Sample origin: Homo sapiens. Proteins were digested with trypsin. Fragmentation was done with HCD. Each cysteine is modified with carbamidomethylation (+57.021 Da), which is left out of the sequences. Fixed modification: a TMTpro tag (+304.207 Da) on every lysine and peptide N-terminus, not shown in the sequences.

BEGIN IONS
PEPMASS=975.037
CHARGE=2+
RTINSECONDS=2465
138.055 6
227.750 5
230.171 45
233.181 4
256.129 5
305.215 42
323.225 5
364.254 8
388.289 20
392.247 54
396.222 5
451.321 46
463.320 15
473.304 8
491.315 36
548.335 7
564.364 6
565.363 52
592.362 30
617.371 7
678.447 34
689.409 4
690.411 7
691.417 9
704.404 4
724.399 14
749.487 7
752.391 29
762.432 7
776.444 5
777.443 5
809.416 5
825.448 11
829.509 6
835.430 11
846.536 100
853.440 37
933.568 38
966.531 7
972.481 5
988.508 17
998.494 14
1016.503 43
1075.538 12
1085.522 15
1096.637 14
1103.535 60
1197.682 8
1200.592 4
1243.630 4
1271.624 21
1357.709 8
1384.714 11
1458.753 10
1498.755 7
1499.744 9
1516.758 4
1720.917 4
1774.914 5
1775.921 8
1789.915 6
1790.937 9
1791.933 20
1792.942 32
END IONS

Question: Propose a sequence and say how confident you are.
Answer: SVTCTYSPALNK
Chance of being right: 99%

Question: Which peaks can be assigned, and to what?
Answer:
* 256.13 = int SPA
* 305.22 = whole tag
* 364.25 = a1
* 392.25 = b1
* 396.22 = int PALN
* 451.32 = y1
* 463.32 = a2
* 473.30 = b2-H2O
* 491.32 = b2
* 548.34 = y2-NH3
* 564.36 = a3
* 565.36 = y2
* 592.36 = b3
* 678.45 = y3
* 724.40 = a4
* 749.49 = y4
* 752.39 = b4
* 825.45 = a5
* 829.51 = y5-NH3
* 835.43 = b5-H2O
* 846.54 = y5
* 853.44 = b5
* 933.57 = y6
* 966.53 = parent-NH3++
* 988.51 = a6
* 998.49 = b6-H2O
* 1016.50 = b6
* 1075.54 = a7
* 1085.52 = b7-H2O
* 1096.64 = y7
* 1103.54 = b7
* 1197.68 = y8
* 1200.59 = b8
* 1243.63 = a9
* 1271.62 = b9
* 1357.71 = y9
* 1384.71 = b10
* 1458.75 = y10
* 1498.76 = b11

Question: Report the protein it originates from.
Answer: Cellular tumor antigen p53 (TP53, P04637), residues 121 to 132.